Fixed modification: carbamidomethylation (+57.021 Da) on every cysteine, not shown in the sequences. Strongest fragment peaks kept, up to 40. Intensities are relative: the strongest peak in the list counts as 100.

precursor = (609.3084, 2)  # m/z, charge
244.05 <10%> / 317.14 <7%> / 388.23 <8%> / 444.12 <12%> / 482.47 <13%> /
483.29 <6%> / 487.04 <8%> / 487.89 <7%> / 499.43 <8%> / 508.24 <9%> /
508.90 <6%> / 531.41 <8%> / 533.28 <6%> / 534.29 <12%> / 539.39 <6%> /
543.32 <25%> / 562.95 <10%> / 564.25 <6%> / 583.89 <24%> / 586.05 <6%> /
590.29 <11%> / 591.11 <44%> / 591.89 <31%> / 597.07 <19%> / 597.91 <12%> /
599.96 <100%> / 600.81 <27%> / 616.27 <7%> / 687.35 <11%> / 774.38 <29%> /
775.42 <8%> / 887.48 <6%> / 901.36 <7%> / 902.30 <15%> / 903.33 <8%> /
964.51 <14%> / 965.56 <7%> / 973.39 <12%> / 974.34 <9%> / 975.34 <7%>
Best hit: SDQLSADLAAAR, secure
Modified residues: none; Calculated mass: 1216.6048 Da; Explained intensity: 38%; Backbone bonds with an ion: 7 of 11; Protein: Uncharacterized protein (CHLRE_07g336750v5, A0A2K3DKA0); Species: Chlamydomonas reinhardtii; Order not fixed by the main ion series: S1-D2, D7-L8, A10-R12
Ions assigned: {"y3": 317.14, "y4": 388.23, "y6": 616.27, "y7": 687.35, "y8": 774.38, "y9": 887.48, "y10^2": 508.24, "b4": 444.12, "b5": 531.41, "b9": 901.36, "y10-H2O^2": 499.43, "precursor-H2O^2": 599.96, "y8 iso1": 775.42}

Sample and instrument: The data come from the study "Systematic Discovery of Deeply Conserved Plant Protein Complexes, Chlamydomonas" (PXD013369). The origin of the sample is Chlamydomonas reinhardtii. Recorded for this sample: run type: fraction series; strain: UTEX 2337 (cell wall-less); material: whole cells; extract: nuclear extract (CelLytic PN kit); method: size exclusion fractionation (BioSep-SEC-s4000), Orbitrap Fusion; fraction: 14. Protein cleavage by trypsin. Fragment m/z values are accurate only to about 0.5.